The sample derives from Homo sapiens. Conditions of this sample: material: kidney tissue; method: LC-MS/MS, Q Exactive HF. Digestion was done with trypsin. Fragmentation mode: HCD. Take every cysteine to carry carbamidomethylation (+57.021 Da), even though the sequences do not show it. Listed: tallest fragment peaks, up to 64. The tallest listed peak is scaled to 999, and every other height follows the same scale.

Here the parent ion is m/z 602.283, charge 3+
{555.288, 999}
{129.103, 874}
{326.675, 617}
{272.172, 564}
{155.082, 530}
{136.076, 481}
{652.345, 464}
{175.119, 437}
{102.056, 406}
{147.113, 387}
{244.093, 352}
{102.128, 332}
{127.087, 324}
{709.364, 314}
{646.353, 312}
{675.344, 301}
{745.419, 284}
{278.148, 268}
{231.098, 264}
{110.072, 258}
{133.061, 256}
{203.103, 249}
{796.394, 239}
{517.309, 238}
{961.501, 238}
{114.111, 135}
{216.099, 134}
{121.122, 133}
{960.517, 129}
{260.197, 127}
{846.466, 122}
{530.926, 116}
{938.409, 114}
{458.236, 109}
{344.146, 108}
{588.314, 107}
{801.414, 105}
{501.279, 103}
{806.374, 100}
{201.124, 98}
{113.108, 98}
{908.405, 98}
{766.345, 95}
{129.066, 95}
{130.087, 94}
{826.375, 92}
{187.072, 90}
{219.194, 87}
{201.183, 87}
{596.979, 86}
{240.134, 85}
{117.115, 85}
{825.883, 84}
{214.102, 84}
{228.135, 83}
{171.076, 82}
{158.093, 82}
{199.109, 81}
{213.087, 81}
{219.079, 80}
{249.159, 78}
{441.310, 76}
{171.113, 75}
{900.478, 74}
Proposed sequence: GPPPTTEEEASGPPGEPR
Confidence in the match: 99%
Chemical formula: C76H117N21O30
Matched intensity: 41%
Neutral mass: 1803.827 Da
Fragment ions:
mz,ion
175.119,y1
272.172,y2
458.236,y4
555.288,y5
278.148,y5^2+
652.345,y6
326.675,y6^2+
709.364,y7
796.394,y8
825.883,y16^2+
155.082,b2
938.409,b9
158.093,y1-NH3
127.087,a2
216.099,int(ASG)
102.056,imm. E